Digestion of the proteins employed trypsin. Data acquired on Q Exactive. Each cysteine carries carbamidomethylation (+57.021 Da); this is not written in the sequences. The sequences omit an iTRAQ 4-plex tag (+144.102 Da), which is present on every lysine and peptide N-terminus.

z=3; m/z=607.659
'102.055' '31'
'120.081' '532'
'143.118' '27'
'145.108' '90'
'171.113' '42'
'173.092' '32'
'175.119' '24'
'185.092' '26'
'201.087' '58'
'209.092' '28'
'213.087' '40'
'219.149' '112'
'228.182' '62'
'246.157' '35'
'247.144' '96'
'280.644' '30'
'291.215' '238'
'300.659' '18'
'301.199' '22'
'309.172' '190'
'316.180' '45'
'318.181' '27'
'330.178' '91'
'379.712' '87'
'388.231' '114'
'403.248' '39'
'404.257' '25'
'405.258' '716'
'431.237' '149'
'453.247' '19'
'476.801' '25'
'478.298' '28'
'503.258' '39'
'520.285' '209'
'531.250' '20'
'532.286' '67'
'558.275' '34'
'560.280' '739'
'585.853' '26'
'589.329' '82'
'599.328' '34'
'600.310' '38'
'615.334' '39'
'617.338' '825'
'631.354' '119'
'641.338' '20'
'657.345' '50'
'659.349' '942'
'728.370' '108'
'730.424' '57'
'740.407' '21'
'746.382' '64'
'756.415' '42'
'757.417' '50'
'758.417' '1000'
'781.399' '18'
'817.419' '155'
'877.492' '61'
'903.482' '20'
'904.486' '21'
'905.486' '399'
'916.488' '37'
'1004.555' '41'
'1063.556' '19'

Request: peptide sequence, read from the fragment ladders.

The precursor is at m/z 607.659, its charge is 3+, and its neutral mass is 1819.955 Da.

The y ladder begins at 19.018 (water plus a proton) and is read from the C-terminus:
y1 291.215: +272.197 = K(+144.10)
y2 405.258: +114.043 = N
y3 520.285: +115.027 = D
y4 617.338: +97.053 = P
y5 746.382: +129.044 = E
y6 817.419: +71.037 = A
y7 916.488: +99.069 = V
y8 1063.556: +147.068 = F
Remainder from the last y ion to MH+: 757.41 = a gap (residues unknown)

b series, N-terminal residue first, counted from a proton (1.007):
b1 246.157: +245.150 = T with the terminal +144.10
b3 431.237: +185.080 = a gap that could be A + N, or G + Q
b4 560.280: +129.043 = E
b5 659.349: +99.069 = V
b6 758.417: +99.068 = V
b7 905.486: +147.069 = F
b8 1004.555: +99.069 = V

So far the sequence reads T[gap 185.080]EVVFVAEPDNK, with masses in place of the unread parts.

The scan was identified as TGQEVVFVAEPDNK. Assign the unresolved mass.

185.080 = GQ (calculated 185.080)
Peptide mass: 1819.956 Da (calculated).

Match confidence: near certain, 99%
Annotated peaks: {"b6": 758.417, "b5": 659.349, "y4": 617.338, "b4": 560.280, "y2": 405.258, "Imm-F": 120.081, "b7": 905.486, "y1": 291.215, "y3": 520.285, "y4 2+": 309.172, "y6": 817.419, "b3": 431.237, "y10 2+": 631.354, "y2-NH3": 388.231, "int VF-CO": 219.149, "y5-H2O": 728.370, "int VF": 247.144, "cleaved tag": 145.108, "y8 2+": 532.286, "y5": 746.382, "a7": 877.492, "int AE": 201.087, "a6": 730.424, "int VA": 171.113, "b8": 1004.555, "int PD": 213.087, "y3-NH3": 503.258, "y4-NH3": 600.310, "y7": 916.488, "b1": 246.157, "y4-H2O": 599.328, "int AE-CO": 173.092, "Imm-E": 102.055, "int VA-CO": 143.118, "int FVA": 318.181, "int PD-CO": 185.092, "b6-H2O": 740.407, "b5-H2O": 641.338, "y8": 1063.556, "y4-NH3 2+": 300.659}